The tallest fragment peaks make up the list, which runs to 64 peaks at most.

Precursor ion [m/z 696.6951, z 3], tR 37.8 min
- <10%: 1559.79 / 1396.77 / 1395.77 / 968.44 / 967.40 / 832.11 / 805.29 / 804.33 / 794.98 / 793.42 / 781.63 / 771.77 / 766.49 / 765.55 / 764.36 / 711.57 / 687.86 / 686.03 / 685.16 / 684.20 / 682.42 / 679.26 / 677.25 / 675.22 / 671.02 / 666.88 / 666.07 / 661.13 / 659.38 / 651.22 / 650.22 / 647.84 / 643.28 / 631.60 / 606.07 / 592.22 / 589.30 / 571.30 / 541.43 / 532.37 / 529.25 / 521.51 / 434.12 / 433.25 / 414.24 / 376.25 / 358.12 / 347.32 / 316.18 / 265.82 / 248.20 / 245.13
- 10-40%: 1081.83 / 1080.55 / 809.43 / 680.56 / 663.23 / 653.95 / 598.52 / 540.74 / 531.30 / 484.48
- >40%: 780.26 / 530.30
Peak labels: y3 = 530.30, b11++ = 780.26, b9++ = 663.23, y3 isotope = 531.30, b9-H2O++ = 653.95, b7++ = 540.74, b8++ = 598.52, b6++ = 484.48, b7 = 1080.55, b6 = 967.40, b5 = 804.33, y2 = 433.25, y3++ = 265.82, b6 isotope = 968.44, y1 = 376.25, y4++ = 347.32, b5 isotope = 805.29, y5 = 764.36, b2 = 414.24, b8-H2O++ = 589.30, y2 isotope = 434.12
Peptide call: [TMT6plex]-AITC[Carbamidomethyl]EYLDEAYPGK[TMT6plex], secure, 99%
PTMs: a TMT 6/10/11-plex tag on the N-terminus, carbamidomethylation on C4 and a TMT 6/10/11-plex tag on K14 | Theoretical neutral mass: 2087.0651 Da | Error: -0.8 ppm | Cleavages seen: 10 of 13 | Source protein: Glutathione S-transferase omega-1 (GSTO1, P78417) | Organism: Homo sapiens | Specificity: one end was not made by the enzyme | Residues the ladder does not order: A1-I2, T3-E5

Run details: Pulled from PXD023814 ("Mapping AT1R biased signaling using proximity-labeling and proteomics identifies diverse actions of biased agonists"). Sample from Homo sapiens. The proteins had been digested by trypsin. Precursors were fragmented using CID. Expect fragment mass errors of up to 0.5 m/z.